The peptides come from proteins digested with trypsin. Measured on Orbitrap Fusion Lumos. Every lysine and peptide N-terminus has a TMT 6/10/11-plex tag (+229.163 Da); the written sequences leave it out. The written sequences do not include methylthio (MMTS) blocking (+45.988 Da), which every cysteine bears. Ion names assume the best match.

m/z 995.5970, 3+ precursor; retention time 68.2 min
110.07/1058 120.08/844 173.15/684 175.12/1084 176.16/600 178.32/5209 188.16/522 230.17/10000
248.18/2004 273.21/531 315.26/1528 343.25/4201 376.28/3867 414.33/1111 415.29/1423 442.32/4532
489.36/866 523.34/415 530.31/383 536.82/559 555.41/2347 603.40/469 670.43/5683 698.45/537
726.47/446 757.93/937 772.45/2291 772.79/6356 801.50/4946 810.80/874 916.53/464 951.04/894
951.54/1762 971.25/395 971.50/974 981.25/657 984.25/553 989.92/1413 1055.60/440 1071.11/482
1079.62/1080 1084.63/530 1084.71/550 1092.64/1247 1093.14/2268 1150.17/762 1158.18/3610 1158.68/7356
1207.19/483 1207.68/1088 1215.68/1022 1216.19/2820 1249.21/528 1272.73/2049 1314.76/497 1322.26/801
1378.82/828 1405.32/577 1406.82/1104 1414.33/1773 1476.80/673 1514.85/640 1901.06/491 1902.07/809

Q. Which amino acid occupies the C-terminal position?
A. K, that is, lysine.

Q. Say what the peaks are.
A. 376.28 y1, 489.36 y2, 603.40 y3, 801.50 y5, 916.53 y6, 536.82 y7^2+, 1476.80 y10, 1901.06 y14, 951.04 y14^2+, 1158.18 y16^2+, 1215.68 y17^2+, 810.80 y17^3+, 343.25 b1, 442.32 b2, 555.41 b3, 670.43 b4, 1084.71 b6, 698.45 b9^2+, 1092.64 b15^2+, 1055.60 y7-NH3, 1207.19 y17-NH3^2+, 315.26 a1, 414.33 a2, 989.92 prec-NH3^3+, 530.31 int. N[+0.9840]GK, 120.08 F immonium, 230.17 tag ion, 951.54 y14^2+ 13C, 1093.14 b15^2+ 13C, 1158.68 y16^2+ 13C, 1216.19 y17^2+ 13C, 1902.07 y14 13C

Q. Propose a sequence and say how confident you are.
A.
1. LVIN[+0.9840]GKPITIFQERDPTNIK	firm, 99%